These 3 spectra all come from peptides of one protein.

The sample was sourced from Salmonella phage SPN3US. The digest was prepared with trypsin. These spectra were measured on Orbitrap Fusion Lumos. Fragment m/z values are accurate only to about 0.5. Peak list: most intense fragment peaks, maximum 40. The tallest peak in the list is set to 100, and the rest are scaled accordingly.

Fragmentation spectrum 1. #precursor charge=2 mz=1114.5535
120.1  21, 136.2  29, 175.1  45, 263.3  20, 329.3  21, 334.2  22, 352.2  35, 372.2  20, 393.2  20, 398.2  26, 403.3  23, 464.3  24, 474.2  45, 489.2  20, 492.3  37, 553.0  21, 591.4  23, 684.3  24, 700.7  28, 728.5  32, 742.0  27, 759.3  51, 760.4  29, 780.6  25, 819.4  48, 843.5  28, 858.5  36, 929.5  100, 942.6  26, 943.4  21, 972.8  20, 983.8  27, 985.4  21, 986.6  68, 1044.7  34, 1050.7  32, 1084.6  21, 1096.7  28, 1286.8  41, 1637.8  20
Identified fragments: 175.1 = y1, 263.3 = b2, 334.2 = b3, 393.2 = a4, 398.2 = y3-18, 403.3 = b4-18, 464.3 = a5, 474.2 = b5-18, 492.3 = b5, 591.4 = b6, 728.5 = b7, 742.0 = y14-18^2+, 819.4 = y15^2+, 843.5 = b8, 858.5 = y8, 929.5 = y9, 942.6 = b9, 983.8 = y19^2+, 1044.7 = y10, 1286.8 = y12, 1637.8 = y15
Peptide call: YVASAVHDVELDAGAANEQIR
Assignment confidence: 99%
Alternatives: none

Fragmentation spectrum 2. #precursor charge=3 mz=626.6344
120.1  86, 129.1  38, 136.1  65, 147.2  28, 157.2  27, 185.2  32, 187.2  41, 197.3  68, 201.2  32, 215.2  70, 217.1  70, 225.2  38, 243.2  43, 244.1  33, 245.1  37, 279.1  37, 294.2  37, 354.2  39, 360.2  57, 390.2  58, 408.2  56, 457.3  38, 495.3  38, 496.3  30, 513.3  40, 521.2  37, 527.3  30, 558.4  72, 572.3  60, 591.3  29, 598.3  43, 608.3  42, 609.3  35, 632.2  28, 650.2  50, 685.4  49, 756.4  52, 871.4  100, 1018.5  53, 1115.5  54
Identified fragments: 120.1 = F immonium, 129.1 = y1-18, 136.1 = Y immonium, 147.2 = y1, 215.2 = a2, 243.2 = b2, 294.2 = y2, 354.2 = b3-18, 457.3 = y3, 495.3 = b8-18^2+, 558.4 = y9^2+, 572.3 = y4, 632.2 = b5-18, 650.2 = b5, 685.4 = y5, 756.4 = y6, 871.4 = y7, 1018.5 = y8, 1115.5 = y9
Peptide call: EIEYDIPFDAIDYFK
Assignment confidence: 99%
Alternatives: none

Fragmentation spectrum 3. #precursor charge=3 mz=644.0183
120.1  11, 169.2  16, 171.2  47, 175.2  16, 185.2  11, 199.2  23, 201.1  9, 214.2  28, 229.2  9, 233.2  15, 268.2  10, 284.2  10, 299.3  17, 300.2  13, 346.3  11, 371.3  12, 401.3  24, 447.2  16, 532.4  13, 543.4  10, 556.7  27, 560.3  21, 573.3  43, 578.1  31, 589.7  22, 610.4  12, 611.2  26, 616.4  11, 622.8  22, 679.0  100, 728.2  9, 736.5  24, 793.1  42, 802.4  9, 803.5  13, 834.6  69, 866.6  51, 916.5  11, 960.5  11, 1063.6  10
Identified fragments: 120.1 = F immonium, 171.2 = a2, 175.2 = y1, 199.2 = b2, 346.3 = b3, 371.3 = b9^3+, 532.4 = y9^2+, 543.4 = y5, 556.7 = b9^2+, 578.1 = y14^3+, 610.4 = y10^2+, 611.2 = y15^3+, 679.0 = y11^2+, 736.5 = y12^2+, 793.1 = y13^2+, 802.4 = y7-17, 866.6 = y14^2+, 916.5 = y15^2+, 1063.6 = y9
Peptide call: VVM(ox)LDHRPFFEGLVVR
Assignment confidence: 99%
Alternatives: none

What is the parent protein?
Uncharacterized protein (SPN3US_0169, G5DER2).

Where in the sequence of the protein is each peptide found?
VVMLDHRPFFEGLVVR (32-47), YVASAVHDVELDAGAANEQIR (154-174), EIEYDIPFDAIDYFK (1078-1092).

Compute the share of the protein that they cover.
4% (52 of 1376 residues).